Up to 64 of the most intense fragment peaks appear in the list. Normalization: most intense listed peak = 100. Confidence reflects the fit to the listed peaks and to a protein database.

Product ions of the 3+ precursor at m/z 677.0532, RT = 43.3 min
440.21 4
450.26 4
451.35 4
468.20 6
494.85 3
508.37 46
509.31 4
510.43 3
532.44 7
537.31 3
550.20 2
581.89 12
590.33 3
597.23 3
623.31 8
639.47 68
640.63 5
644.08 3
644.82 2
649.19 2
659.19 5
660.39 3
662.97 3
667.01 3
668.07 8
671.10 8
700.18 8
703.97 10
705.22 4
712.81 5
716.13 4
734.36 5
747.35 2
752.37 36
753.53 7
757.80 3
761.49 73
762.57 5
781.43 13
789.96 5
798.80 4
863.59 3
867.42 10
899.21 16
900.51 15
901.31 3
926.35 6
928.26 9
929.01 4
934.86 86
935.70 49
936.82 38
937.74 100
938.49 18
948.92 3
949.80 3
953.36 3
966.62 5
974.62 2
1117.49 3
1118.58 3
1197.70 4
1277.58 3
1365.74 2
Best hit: (+304.21)-YYK(+304.21)VDEN(+0.98)GK(+304.21) 99%
Elemental formula: C74[13C]21H148N14[15N]6O27
Error: +1.4 ppm
Intensity explained: 39%
Species: Homo sapiens
Order not fixed by the main ion series: Y2-K3
Fragment annotation: 508.37 -> y2 +GK(+304.21), 623.31 -> y3 +N(+0.98), 752.37 -> y4 +E, 867.42 -> y5 +D, 966.62 -> y6 +V, 468.20 -> b1 +(+304.21)-Y, 581.89 -> b4++ +YK(+304.21)V, 639.47 -> b5++ +D, 703.97 -> b6++ +E, 761.49 -> b7++ +N(+0.98), 789.96 -> b8++ +G, 734.36 -> y4-H2O, 440.21 -> a1, 671.10 -> parent-H2O+++, 509.31 -> y2 isotope, 753.53 -> y4 isotope

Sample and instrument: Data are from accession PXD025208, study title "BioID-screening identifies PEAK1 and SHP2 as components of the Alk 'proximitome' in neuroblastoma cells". This sample is of Homo sapiens origin. Sample conditions: strain: neuroblastoma cell line expressing inducible ALK-BirA*; material: cells; extract: streptavidin pull-down of biotinylated proteins. The protease here was trypsin. The instrument was Orbitrap Fusion Lumos, and the fragmentation method was CID. The fragment scans are low resolution (about ±0.5 m/z).